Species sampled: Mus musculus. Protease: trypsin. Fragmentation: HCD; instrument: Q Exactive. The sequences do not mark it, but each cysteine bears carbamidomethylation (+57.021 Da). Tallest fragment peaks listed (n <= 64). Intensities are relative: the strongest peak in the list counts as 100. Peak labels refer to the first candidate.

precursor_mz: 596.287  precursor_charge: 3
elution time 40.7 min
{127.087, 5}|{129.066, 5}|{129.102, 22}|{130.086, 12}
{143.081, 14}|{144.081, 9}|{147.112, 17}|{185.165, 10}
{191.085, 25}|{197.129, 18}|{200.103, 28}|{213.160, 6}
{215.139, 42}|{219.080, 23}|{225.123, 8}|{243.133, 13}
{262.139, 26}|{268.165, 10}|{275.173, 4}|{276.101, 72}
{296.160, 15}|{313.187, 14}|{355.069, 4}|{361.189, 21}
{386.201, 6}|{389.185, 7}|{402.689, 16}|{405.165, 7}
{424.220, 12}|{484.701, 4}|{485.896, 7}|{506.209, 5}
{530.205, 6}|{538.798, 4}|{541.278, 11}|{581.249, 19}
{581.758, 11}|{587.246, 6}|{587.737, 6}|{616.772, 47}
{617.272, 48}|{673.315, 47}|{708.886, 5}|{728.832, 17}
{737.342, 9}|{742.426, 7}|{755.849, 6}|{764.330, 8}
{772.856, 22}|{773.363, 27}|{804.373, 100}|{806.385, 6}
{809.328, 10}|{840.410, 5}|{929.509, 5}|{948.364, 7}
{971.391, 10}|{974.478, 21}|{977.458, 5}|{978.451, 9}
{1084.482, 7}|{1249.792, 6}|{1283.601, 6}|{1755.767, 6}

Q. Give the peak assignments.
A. 147.11: y(1) +K; 262.14: y(2) +D; 506.21: y(4) +ED; 581.25: y(10)++; 616.77: y(11)++ +A; 673.32: y(12)++ +I; 737.34: y(13)++ +Q; 772.86: y(14)++ +A; 243.13: b(2) +EL; 129.10: y(1)-H2O; 130.09: y(1)-NH3; 728.83: y(13)-NH3++; 225.12: b(2)-H2O; 296.16: b(3)-H2O; 424.22: b(4)-H2O; 215.14: a(2); 313.19: internal LAQ; 617.27: y(11)++ isotope; 773.36: y(14)++ isotope

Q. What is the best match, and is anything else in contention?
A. ELAQIAGRPTEDEDDK (0.99)
Likely co-fragmented peptide: SMGLPTSDEQK, 2+, precursor 596.78. Ions: 219.08: b(2); 275.17: y(2); 276.10: b(3); 389.19: b(4); 804.37: y(7); 974.48: y(9)